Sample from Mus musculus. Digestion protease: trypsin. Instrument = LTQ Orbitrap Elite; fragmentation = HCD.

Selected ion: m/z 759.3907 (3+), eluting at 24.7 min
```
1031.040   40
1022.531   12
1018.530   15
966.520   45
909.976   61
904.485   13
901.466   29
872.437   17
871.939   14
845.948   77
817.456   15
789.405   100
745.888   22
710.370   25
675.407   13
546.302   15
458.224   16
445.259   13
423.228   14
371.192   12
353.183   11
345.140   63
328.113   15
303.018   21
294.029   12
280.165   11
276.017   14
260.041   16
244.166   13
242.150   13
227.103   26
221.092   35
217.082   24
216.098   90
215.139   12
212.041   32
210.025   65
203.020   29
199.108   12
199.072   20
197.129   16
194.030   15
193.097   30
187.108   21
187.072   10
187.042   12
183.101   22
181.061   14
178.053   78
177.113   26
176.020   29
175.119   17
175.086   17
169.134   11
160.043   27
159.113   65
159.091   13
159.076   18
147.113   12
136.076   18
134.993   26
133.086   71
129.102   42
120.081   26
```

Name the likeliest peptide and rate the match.
SQELQISAGFQELSLAERGGR [99%]

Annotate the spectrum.
y15++ 789.405
b2 216.098
y16++ 845.948
b3 345.140
y17++ 909.976
y18++ 966.520
y19++ 1031.040
y17-NH3++ 901.466
imm. F 120.081
y13++ 710.370
y14++ 745.888
b2-NH3 199.072
y1 175.119
b4 458.224
b3-NH3 328.113
y4 445.259
internal QEL 371.192
y19-NH3++ 1022.531
internal QEL-H2O 353.183

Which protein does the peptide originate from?
Piwi-like protein 1 (Piwil1, Q9JMB7), residues 63 to 83.